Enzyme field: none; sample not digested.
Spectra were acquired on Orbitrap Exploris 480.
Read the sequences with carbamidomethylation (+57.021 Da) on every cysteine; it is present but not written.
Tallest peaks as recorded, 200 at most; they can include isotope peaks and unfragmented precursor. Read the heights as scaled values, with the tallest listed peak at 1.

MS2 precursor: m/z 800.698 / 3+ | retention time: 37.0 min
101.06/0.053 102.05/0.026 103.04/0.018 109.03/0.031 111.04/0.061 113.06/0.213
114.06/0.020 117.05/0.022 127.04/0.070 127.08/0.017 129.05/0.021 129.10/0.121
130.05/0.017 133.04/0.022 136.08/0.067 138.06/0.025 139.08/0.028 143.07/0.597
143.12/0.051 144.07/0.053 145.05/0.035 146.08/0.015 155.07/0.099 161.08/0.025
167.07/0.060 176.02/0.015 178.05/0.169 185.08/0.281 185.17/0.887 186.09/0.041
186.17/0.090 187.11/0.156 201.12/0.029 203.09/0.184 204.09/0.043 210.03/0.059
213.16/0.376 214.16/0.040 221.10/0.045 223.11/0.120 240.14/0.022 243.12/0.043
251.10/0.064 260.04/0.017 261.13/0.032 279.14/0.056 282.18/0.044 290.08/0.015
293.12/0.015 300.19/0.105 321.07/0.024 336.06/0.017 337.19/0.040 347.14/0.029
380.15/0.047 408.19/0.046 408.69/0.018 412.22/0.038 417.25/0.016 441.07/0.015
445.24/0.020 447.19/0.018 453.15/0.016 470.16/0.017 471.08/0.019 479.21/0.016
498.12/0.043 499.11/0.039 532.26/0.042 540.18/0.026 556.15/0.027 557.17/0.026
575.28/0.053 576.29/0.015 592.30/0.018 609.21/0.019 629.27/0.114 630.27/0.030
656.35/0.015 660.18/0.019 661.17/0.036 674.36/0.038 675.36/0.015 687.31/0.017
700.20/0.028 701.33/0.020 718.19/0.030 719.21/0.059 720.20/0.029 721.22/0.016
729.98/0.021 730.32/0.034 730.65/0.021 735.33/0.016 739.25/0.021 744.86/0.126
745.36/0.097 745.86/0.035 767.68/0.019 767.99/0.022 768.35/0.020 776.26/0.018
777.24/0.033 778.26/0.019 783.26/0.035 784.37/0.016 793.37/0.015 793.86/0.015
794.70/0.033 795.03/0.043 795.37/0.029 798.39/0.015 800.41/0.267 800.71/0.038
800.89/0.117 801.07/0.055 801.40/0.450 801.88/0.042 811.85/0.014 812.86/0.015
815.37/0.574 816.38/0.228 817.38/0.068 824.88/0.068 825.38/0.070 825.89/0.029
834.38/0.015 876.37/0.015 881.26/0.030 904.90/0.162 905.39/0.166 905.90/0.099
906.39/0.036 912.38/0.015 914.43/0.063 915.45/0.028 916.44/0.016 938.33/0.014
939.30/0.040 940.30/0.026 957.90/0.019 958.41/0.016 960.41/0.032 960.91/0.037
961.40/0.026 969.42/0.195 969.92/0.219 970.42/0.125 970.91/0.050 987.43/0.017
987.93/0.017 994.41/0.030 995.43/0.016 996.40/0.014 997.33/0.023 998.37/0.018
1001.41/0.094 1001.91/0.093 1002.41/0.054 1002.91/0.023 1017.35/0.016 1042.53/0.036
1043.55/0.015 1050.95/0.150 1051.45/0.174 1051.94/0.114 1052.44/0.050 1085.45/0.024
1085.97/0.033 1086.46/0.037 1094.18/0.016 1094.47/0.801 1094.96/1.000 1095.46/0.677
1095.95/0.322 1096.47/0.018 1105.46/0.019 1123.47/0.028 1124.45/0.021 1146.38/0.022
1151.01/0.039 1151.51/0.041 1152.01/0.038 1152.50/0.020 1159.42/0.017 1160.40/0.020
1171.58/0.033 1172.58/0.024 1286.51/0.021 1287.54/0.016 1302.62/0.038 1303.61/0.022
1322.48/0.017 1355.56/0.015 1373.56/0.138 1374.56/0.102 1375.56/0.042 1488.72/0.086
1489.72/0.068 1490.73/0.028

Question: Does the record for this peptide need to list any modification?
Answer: Negative.

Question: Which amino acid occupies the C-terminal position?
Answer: A, that is, alanine.

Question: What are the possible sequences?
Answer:
1) VISYECCPGYEKVPGEKGCPA (99%)

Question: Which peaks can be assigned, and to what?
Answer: 1094.96 y19++ isotope, 185.17 a2+, 1094.47 y19++, 1095.46 y19++ 2nd isotope, 815.37 y8+, 213.16 b2+, 1095.95 y19++ 3rd isotope, 816.38 y8+ isotope, 969.92 y17++ isotope, 969.42 y17++, 1051.45 y18++ isotope, 905.39 y16++ isotope, 904.90 y16++, 187.11 y2+, 1050.95 y18++, 744.86 y14++, 970.42 y17++ 2nd isotope, 223.11 internal SY-CO, 629.27 internal PGEKGC, 1051.94 y18++ 2nd isotope, 300.19 b3+, 905.90 y16++ 2nd isotope, 745.36 y14++ isotope, 186.17 a2+ isotope, 1488.72 y14+, 825.38 y15++ isotope, 817.38 y8+ 2nd isotope, 824.88 y15++, 1489.72 y14+ isotope, 136.08 imm(Y), 251.10 internal SY, 575.28 internal PGYEK, 970.91 y17++ 3rd isotope, 1052.44 y18++ 3rd isotope, 380.15 internal SYE, 408.19 y8++, 282.18 b3-H2O+, 795.03 precursor-H2O+++ isotope, 532.26 y5+, 1151.51 y20++ isotope, 214.16 b2+ isotope, 1151.01 y20++, 412.22 internal PGEK, 674.36 internal PGYEKV, 1152.01 y20++ 2nd isotope, 960.91 y17-H2O++ isotope, 1042.53 y10+, 745.86 y14++ 2nd isotope, 730.32 y19+++ isotope, 794.70 precursor-H2O+++, 1171.58 y11+, 960.41 y17-H2O++, 630.27 internal PGEKGC isotope, 201.12 internal IS, 347.14 y3+, 825.89 y15++ 2nd isotope, 1490.73 y14+ 2nd isotope, 540.18 internal SYEC, 102.05 imm(E), 321.07 internal CC, 1172.58 y11+ isotope, 133.04 imm(C(cam)), 729.98 y19+++, 730.65 y19+++ 2nd isotope, 445.24 b4-H2O+, 767.68 y20+++, 408.69 y8++ isotope, 447.19 internal PGYE, 592.30 b5+, 453.15 internal YEC, 290.08 internal EC, 675.36 internal PGYEKV isotope, 576.29 internal PGYEK isotope, 293.12 internal YE